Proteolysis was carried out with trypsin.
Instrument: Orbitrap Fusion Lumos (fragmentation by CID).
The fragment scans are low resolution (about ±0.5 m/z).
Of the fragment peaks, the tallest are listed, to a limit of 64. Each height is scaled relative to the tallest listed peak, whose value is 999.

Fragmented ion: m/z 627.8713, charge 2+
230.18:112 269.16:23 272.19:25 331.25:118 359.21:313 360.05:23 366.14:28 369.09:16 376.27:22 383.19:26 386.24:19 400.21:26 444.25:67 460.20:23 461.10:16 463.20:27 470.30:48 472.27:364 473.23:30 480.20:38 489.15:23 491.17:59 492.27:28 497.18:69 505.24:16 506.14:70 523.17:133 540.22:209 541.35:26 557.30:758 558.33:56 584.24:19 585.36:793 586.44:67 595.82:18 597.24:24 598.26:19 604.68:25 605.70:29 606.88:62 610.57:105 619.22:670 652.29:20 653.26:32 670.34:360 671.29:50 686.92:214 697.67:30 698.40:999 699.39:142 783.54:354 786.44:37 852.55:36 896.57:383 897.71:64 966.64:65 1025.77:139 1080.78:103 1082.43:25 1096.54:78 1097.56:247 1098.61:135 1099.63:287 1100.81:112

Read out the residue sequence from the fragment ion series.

In neutral form, the 2+ precursor at m/z 627.8713 has a mass of 1253.728 Da.

y ladder, starting at 19.018 for water plus a proton, read from the C-terminus:
y? 460.20: +441.18 = residues not identified by this step
y? 557.30: +97.10 = P
y? 670.34: +113.04 = L/I
y? 783.54: +113.20 = L/I
y? 896.57: +113.03 = L/I
From the final y ion to the whole peptide (MH+): 358.17 = E with the terminal +229.16

Beginning at a proton (1.007), read the b ions from the N-terminus:
b1 359.21: +358.20 = E with the terminal +229.16
b2 472.27: +113.06 = L/I
b3 585.36: +113.09 = L/I
b4 698.40: +113.04 = L/I
b6 852.55: +154.15 = maybe G + P; order not shown
b7 966.64: +114.09 = N
b8 1080.78: +114.14 = N
What remains between the final b ion and the whole peptide (MH+, less water)? 155.94 = R

b 852.55 plus y 460.20 differs from the neutral mass plus two protons by 57.01 = G

The peptide in the match is (tmt)-ELLLPGNNR, at 1253.729 Da by calculation. These steps cannot tell L from I.

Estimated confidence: secure, 99%
Fragment ions:
- 272.19: y2-NH3
- 331.25: a1
- 359.21: b1
- 360.05: b1 13C
- 444.25: a2
- 460.20: y4
- 472.27: b2
- 473.23: b2 13C
- 540.22: y5-NH3
- 541.35: y5-NH3 13C
- 557.30: y5
- 558.33: y5 13C
- 585.36: b3
- 586.44: b3 13C
- 619.22: precursor-H2O++
- 653.26: y6-NH3
- 670.34: y6
- 671.29: y6 13C
- 698.40: b4
- 699.39: b4 13C
- 783.54: y7
- 852.55: b6
- 896.57: y8
- 897.71: y8 13C
- 966.64: b7
- 1080.78: b8